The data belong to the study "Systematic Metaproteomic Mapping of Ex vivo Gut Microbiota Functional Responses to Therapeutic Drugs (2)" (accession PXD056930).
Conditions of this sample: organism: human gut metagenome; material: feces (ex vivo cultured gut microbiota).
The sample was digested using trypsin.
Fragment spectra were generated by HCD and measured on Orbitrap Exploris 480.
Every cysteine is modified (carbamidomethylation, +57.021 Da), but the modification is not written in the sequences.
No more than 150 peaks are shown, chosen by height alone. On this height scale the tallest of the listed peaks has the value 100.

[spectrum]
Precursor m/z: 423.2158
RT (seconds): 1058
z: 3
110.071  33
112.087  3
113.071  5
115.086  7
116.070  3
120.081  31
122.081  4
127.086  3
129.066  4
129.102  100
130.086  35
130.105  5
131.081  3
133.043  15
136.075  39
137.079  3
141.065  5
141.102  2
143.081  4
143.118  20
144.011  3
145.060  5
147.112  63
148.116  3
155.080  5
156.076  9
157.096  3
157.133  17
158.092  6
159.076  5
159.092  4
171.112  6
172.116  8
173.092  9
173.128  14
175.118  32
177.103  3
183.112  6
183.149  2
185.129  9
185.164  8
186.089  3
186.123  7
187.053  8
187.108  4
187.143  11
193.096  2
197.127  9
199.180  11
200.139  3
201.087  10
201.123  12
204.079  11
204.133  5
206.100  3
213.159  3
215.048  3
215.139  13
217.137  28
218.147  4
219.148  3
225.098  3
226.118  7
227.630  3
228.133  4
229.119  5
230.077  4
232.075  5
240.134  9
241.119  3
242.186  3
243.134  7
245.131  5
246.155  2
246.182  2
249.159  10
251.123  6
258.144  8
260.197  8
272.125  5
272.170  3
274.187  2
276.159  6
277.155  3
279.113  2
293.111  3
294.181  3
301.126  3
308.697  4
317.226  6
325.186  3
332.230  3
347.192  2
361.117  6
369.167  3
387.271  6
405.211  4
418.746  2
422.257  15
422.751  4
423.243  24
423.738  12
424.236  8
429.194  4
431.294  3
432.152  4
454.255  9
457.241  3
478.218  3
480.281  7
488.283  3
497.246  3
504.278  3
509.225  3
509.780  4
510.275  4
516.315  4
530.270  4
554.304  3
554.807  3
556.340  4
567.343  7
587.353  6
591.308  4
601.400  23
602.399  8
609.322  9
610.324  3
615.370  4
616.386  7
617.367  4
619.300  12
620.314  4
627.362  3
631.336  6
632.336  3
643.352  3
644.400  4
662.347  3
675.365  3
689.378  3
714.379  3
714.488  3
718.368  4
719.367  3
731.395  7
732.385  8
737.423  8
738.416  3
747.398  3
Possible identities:
#1 CAEAVKEYGIK (near certain)
Mods: only the fixed ones
Formula: C55H90N14O18S
Monoisotopic mass: 1266.6278 Da
Fragment annotation: 129.102 is y1-H2O, 130.086 is y1-NH3, 130.105 is y1-H2O M+1, 133.043 is a1, 136.075 is imm(Y), 137.079 is imm(Y) M+1, 147.112 is y1, 148.116 is y1 M+1, 204.079 is a2, 232.075 is b2, 242.186 is y2-H2O, 260.197 is y2, 272.125 is int. AEA, 361.117 is b3, 418.746 is y7 2+, 432.152 is b4, 480.281 is y4, 509.780 is y9-H2O 2+, 510.275 is y9-NH3 2+, 554.304 is y10 2+, 554.807 is y10 2+ M+1, 591.308 is y5-H2O, 609.322 is y5, 610.324 is y5 M+1, 737.423 is y6